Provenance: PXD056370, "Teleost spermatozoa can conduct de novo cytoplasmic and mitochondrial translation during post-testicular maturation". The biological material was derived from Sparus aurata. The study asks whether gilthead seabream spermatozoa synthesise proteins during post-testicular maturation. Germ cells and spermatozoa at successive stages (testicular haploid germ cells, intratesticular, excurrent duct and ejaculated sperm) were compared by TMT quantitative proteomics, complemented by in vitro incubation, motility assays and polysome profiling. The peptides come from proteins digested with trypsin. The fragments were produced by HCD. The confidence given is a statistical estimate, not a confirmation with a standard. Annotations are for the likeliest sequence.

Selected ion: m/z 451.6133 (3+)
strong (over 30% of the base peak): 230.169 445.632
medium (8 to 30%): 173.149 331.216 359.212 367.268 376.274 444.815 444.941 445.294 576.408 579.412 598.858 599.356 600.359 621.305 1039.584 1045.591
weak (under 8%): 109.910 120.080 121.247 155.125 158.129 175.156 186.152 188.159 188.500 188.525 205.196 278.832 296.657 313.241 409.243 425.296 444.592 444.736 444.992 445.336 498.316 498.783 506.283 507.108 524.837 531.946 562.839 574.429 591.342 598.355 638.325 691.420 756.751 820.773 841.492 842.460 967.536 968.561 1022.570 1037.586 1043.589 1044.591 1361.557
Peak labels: no assignments
Candidate peptides: unassigned